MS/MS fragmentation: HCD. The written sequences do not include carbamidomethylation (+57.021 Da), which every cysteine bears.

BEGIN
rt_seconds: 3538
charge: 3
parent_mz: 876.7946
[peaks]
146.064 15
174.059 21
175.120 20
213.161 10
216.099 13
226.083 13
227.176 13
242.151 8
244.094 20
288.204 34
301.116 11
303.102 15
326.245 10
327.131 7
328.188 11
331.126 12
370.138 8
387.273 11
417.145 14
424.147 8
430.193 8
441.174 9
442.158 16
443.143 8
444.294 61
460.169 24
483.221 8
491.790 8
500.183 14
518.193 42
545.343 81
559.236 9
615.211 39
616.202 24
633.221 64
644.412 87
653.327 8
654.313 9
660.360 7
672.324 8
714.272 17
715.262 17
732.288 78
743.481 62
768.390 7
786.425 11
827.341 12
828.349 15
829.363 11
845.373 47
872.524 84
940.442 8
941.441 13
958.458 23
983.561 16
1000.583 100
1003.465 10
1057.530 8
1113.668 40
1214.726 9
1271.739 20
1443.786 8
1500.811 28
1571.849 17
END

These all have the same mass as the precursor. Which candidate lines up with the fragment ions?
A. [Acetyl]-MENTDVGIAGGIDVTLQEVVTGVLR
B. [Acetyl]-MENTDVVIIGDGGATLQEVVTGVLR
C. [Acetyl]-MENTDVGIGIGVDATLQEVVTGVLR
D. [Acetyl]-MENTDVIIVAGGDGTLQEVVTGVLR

Pick D, [Acetyl]-MENTDVIIVAGGDGTLQEVVTGVLR. Number of matched b and y ions: 17 for A, 20 for B, 17 for C and 25 for D.

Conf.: almost certain
Peak assignments:
1000.583,y9
644.412,y6
872.524,y8
545.343,y5
732.288,b6
633.221,b5
743.481,y7
444.294,y4
845.373,b7
518.193,b4
1113.668,y10
615.211,b5-H2O
288.204,y2
1500.811,y15
460.169,internal-ENTD
958.458,b8
174.059,b1
175.120,y1
244.094,internal-EN
1271.739,y12
1571.849,y16
715.262,b6-NH3
983.561,y9-NH3
146.064,a1
303.102,b2
828.349,b7-NH3
417.145,b3
500.183,b4-H2O
216.099,internal-NT
227.176,internal-II
941.441,b8-NH3
226.083,internal-EN-H2O
331.126,internal-NTD
387.273,y3
328.188,internal-DVI
301.116,internal-AGGD
786.425,y16(2+)
326.245,internal-VII
213.161,internal-VI
1214.726,y11
1057.530,b9
1443.786,y14
491.790,y9-H2O(2+)
430.193,internal-NTDV
940.442,b8-H2O
242.151,internal-LQ